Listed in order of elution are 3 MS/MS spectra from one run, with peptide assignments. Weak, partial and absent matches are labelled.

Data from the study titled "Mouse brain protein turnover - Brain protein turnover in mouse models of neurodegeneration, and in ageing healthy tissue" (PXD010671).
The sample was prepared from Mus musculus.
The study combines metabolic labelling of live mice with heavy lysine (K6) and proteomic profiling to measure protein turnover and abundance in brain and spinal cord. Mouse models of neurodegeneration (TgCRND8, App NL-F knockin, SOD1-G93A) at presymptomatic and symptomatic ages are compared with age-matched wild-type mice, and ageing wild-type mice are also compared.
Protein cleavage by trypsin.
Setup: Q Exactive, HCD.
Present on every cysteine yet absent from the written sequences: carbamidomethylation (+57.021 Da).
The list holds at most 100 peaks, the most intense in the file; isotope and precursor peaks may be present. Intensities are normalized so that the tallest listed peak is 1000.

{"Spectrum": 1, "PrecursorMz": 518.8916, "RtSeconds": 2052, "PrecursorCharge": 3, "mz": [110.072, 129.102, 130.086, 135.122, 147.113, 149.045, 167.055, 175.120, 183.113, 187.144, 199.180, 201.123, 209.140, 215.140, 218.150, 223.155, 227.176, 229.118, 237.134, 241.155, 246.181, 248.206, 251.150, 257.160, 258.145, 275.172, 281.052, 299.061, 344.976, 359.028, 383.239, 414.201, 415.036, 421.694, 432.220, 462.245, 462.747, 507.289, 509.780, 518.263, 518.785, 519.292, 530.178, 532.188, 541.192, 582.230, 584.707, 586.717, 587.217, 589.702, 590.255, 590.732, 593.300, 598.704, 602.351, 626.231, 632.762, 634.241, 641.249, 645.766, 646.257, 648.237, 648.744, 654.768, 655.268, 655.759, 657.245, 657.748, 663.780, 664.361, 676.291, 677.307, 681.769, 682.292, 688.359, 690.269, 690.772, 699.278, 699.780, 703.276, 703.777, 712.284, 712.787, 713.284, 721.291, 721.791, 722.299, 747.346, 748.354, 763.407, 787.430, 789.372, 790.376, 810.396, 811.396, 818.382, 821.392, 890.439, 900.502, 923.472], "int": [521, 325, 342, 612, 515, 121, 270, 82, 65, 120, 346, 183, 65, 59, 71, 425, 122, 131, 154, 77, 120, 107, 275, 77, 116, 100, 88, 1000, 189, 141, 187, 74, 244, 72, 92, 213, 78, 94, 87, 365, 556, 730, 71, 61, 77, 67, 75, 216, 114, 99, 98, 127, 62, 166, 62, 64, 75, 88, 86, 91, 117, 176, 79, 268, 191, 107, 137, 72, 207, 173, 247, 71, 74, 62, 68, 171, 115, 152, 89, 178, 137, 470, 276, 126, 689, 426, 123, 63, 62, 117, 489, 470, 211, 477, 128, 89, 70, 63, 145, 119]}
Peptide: unassigned

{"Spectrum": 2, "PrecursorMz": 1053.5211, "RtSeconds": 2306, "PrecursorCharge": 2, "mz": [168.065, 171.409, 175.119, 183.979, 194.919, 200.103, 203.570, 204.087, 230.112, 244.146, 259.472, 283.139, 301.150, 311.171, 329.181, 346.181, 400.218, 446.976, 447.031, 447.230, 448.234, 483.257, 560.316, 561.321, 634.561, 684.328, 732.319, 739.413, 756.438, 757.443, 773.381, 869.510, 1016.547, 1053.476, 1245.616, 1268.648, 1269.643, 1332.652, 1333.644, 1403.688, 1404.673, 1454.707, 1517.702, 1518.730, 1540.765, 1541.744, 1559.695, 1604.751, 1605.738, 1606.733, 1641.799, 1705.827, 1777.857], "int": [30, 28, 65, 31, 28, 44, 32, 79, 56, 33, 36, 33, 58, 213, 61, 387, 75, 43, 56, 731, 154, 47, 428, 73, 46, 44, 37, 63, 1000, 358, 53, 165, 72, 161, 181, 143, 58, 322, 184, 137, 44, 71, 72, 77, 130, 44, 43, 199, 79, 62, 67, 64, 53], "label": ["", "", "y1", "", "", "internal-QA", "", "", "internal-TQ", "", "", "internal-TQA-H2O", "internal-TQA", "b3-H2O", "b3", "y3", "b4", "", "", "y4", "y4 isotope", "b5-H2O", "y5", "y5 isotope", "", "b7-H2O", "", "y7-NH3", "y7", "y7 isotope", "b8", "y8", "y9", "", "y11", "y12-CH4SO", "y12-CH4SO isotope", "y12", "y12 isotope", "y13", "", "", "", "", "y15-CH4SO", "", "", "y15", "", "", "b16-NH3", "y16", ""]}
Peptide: VTQATSNASNDM(ox)LPVITGNR via the M+1 peak
Estimated confidence: firm, 99%
Close rivals: none in contention

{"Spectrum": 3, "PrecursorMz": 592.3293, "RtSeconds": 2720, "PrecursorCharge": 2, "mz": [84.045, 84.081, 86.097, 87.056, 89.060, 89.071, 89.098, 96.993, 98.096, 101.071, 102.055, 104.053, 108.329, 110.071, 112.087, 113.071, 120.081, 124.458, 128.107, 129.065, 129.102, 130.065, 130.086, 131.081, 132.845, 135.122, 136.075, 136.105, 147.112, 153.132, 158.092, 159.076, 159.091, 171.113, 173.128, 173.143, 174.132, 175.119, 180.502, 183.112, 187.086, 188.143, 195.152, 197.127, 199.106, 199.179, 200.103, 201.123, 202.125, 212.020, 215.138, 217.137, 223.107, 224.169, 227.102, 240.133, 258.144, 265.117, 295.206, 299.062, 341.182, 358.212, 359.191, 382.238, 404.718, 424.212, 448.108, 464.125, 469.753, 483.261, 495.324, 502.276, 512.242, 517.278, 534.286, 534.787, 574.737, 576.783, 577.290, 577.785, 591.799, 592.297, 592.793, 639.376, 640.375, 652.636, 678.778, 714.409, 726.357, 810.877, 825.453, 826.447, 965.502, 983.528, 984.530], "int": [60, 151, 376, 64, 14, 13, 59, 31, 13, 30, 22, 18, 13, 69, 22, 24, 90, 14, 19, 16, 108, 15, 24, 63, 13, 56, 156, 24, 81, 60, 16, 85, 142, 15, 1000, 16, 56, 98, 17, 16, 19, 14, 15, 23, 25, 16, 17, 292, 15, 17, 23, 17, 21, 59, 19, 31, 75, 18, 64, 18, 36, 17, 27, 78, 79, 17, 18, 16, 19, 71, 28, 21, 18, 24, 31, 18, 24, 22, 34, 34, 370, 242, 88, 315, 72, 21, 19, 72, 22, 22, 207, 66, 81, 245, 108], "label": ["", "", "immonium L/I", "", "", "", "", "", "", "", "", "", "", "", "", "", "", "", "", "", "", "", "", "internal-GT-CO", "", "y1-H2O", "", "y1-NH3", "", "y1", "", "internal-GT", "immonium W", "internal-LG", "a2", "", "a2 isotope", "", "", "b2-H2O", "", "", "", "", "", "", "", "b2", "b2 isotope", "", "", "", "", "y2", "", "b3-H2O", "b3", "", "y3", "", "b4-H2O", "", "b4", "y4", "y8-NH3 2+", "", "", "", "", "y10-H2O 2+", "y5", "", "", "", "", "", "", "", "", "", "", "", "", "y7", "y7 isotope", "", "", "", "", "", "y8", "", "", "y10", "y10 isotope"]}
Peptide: SLGTWGSLSAAK(+6)
Estimated confidence: firm, 99%
Close rivals: none in contention